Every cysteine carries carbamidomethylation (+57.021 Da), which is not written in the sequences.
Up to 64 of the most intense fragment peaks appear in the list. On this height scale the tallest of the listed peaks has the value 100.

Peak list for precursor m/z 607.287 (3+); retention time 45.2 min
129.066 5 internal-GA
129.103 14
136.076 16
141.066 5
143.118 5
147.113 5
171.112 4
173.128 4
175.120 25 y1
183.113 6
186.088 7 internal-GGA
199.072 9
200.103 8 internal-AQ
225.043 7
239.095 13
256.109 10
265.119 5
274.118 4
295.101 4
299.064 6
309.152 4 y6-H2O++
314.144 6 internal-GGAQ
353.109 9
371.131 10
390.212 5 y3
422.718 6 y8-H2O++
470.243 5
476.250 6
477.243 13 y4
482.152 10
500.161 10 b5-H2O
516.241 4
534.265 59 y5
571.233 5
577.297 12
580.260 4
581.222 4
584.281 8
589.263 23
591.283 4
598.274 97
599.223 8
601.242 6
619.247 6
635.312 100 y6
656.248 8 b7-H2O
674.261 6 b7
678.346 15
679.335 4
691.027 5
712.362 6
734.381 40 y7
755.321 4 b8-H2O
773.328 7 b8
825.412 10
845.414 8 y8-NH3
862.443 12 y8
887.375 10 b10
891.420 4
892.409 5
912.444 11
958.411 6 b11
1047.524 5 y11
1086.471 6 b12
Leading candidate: EDGSEVGVGGAQVTGSNTR
ID confidence: 99%
PTMs: none
Monoisotopic mass: 1818.8344 Da
Intensity explained: 47%
Cleavages seen: 10 of 18
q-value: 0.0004
Neutral mass: 1818.839 Da
Residues whose order the peaks leave open: E1-G7, N17-T18

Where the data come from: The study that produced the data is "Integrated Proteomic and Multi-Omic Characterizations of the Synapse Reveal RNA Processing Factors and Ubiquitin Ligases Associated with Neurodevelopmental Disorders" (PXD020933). Organisms in this study: Homo sapiens and Mus musculus. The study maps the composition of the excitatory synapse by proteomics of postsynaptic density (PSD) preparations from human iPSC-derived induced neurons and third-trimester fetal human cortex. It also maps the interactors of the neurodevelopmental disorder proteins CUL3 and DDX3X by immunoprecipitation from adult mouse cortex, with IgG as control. Experimental condition: material: cortex; genotype: wild type; treatment: immunoprecipitation with anti-CUL3; time: adult; extract: immunoprecipitate. The digestion used trypsin. Instrument: Q Exactive, HCD.